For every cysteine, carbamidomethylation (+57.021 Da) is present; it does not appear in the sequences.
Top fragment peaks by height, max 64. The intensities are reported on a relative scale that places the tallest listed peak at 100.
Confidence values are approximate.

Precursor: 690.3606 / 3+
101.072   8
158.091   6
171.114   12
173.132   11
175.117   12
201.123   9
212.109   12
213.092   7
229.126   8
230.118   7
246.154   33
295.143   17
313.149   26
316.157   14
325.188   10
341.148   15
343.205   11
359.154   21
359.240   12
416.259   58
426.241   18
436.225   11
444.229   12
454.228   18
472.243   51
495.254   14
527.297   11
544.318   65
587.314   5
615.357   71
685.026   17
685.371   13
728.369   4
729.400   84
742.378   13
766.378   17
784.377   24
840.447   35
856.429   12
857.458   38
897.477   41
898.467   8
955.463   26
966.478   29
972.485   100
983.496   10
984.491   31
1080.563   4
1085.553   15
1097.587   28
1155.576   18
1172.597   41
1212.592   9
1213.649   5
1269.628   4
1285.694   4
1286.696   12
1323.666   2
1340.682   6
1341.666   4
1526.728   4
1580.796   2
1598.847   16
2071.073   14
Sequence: IGATEPSQLSIDQNAQGLAR
Probability: 99%
Modifications: none | Monoisotopic mass: 2068.0549 Da | Share of listed intensity explained: 78% | Bonds covered: 14 of 19 | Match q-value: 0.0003 | Residues the ladder does not order: I1-G2, A3-E5, P6-Q8
Peak identities:
y9	972.485
y7	729.400
y6	615.357
y5	544.318
y4	416.259
b5	472.243
b9	897.477
y11	1172.597
y8	857.458
y8-NH3	840.447
y2	246.154
b10	984.491
b10-H2O	966.478
b11	1097.587
int. PSQ	313.149
y9-NH3	955.463
b8	784.377
int. GATE	359.154
b5-H2O	454.228
y11-NH3	1155.576
b8-H2O	766.378
y10	1085.553
y14-NH3²⁺	742.378
y3	359.240
b2	171.114
y1	175.117
y5-NH3	527.297
b4-H2O	325.188
b12	1212.592
int. LS	201.123
y2-NH3	229.126
imm(Q)	101.072
y1-NH3	158.091
b13	1340.682
y12	1285.694
b11-NH3	1080.563
b13-NH3	1323.666
y15-NH3	1580.796

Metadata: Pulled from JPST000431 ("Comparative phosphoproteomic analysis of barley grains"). The study asks how abscisic acid signalling through protein phosphorylation changes during after-ripening, when barley seed dormancy is lost. Phosphoproteomes of embryos from barley grains were compared. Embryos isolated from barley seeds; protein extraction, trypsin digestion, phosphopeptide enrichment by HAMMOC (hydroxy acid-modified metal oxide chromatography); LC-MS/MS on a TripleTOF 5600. Recorded for this sample: organism: Hordeum vulgare; material: seed embryo; extract: phosphopeptide enrichment (HAMMOC). Proteolysis was carried out with trypsin. The mass spectrometer was TripleTOF 5600.